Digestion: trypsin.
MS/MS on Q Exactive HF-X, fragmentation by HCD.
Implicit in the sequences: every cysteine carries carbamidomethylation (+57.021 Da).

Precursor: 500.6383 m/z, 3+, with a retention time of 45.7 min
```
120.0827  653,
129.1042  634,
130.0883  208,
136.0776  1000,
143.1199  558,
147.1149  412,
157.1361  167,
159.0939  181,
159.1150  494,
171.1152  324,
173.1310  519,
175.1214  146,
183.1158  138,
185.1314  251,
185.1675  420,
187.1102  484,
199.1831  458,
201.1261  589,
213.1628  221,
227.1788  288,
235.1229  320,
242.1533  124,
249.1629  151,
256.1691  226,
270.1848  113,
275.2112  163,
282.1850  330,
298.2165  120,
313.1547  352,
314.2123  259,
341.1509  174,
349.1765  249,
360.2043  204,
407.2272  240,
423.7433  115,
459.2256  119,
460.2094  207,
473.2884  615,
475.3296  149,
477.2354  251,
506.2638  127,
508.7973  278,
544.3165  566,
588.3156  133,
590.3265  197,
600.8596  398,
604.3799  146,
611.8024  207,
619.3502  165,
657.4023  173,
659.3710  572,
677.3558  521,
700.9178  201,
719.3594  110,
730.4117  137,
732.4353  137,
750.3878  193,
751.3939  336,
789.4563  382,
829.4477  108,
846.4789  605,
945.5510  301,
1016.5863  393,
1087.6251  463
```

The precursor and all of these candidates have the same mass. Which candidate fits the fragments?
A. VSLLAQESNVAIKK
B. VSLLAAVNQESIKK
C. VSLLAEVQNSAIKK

B - VSLLAAVNQESIKK.

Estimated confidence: 99%
Ion assignments: 129.1042 = y1-H2O | 130.0883 = y1-NH3 | 147.1149 = y1 | 159.1150 = a2 | 187.1102 = b2 | 242.1533 = int(AAV) | 256.1691 = int(LAA) | 275.2112 = y2 | 282.1850 = b3-H2O | 298.2165 = int(LLA) | 314.2123 = int(SLL) | 423.7433 = y7++ | 475.3296 = y4 | 508.7973 = y9++ | 544.3165 = y10++ | 600.8596 = y11++ | 604.3799 = y5 | 657.4023 = y12++ | 700.9178 = y13++ | 732.4353 = y6 | 829.4477 = y7-NH3 | 846.4789 = y7 | 945.5510 = y8 | 1016.5863 = y9 | 1087.6251 = y10
Probably mixed in: LKDVFGYSLQSDK [z=3] - 349.1765 = y3 | 477.2354 = y4 | 590.3265 = y5 | 677.3558 = y6